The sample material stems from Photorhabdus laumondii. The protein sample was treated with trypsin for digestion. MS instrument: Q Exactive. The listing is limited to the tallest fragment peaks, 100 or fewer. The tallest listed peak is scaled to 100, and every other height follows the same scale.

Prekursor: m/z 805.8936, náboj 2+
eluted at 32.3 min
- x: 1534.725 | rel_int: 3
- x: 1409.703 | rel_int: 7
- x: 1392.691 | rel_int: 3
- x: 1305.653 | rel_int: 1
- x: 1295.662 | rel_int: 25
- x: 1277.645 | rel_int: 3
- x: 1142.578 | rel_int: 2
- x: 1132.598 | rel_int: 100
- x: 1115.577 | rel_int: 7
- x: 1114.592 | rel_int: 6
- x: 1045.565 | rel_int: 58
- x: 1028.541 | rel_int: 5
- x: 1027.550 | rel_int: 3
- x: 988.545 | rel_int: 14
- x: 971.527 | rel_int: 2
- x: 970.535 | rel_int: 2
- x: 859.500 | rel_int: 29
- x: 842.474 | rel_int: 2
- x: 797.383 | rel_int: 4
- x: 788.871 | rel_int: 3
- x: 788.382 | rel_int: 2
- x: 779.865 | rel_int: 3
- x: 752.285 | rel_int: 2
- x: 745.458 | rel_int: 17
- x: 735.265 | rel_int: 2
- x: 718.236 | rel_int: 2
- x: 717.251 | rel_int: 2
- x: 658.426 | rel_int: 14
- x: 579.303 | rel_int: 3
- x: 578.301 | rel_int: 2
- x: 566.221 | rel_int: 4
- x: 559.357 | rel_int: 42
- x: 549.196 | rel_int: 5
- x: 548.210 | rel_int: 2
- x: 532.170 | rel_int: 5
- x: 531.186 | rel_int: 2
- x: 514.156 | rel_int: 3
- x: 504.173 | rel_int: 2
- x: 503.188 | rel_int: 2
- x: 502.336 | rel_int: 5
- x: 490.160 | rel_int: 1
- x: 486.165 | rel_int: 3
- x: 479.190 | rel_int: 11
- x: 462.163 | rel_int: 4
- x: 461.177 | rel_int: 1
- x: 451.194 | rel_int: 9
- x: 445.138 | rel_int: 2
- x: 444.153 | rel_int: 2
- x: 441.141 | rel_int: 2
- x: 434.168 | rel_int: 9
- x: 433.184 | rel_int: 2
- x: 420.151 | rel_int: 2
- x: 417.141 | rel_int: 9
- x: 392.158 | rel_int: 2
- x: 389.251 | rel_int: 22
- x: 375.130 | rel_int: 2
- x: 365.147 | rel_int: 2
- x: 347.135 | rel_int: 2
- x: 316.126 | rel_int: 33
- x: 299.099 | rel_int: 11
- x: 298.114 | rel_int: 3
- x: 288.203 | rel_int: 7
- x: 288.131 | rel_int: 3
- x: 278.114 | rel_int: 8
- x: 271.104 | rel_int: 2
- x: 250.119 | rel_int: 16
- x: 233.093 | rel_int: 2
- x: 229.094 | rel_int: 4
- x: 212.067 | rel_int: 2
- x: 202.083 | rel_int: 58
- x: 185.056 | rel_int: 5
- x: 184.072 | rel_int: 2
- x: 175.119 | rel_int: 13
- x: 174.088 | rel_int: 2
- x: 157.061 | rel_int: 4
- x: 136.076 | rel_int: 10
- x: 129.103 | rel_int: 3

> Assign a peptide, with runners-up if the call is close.
SNNYSGENSVGLTLR
Conf.: 0.99

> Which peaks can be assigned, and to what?
175.119,y1
288.203,y2
389.251,y3
502.336,y4
559.357,y5
658.426,y6
745.458,y7
859.500,y8
988.545,y9
1045.565,y10
1132.598,y11
1295.662,y12
1409.703,y13
202.083,b2
316.126,b3
479.190,b4
566.221,b5
752.285,b7
842.474,y8-NH3
970.535,y9-H2O
1027.550,y10-H2O
1028.541,y10-NH3
1114.592,y11-H2O
1115.577,y11-NH3
1277.645,y12-H2O
184.072,b2-H2O
185.056,b2-NH3
298.114,b3-H2O
299.099,b3-NH3
461.177,b4-H2O
462.163,b4-NH3
548.210,b5-H2O
549.196,b5-NH3
735.265,b7-NH3
174.088,a2
288.131,a3
451.194,a4
797.383,parent-NH3++
229.094,int. NN
250.119,int. NY-CO
278.114,int. NY
347.135,int. NYS-H2O
365.147,int. NYS
392.158,int. NNY
136.076,Y immonium
971.527,y9-H2O iso1

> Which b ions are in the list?
b2, b3, b4, b5 and b7.

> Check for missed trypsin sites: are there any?
No missed sites.